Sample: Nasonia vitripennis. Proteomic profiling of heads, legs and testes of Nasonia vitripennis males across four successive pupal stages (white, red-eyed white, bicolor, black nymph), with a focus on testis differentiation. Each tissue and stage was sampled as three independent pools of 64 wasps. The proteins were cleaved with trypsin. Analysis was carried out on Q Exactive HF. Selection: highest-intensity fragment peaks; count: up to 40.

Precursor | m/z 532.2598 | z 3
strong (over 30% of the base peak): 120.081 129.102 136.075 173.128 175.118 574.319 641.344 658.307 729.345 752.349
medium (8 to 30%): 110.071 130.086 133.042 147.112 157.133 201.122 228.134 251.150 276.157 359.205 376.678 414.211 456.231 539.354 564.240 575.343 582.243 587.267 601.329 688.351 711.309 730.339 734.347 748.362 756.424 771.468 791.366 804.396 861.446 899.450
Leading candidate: IHYLGGYGC[Carbamidomethyl]GGALEK
Confidence: 0.99
Modified residues: carbamidomethylation on C9; Formula: C71H107N19O21S; Calculated mass: 1593.7610 Da; Share of listed intensity explained: 44%; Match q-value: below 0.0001; From protein: lysozyme (A0A7M7TA47); Location: 126-140; Observed mass: 1593.758 Da; Residues whose order the peaks leave open: I1-H2, L4-G6, G10-L13
What each peak is: 147.112 [y1], 276.157 [y2], 574.319 [y6], 734.347 [y7], 791.366 [y8], 251.150 [b2], 414.211 [b3], 641.344 [b6], 804.396 [b7], 129.102 [y1-H2O], 130.086 [y1-NH3], 228.134 [int. LGG], 110.071 [imm(H)], 133.042 [imm(C(cam))], 136.075 [imm(Y)]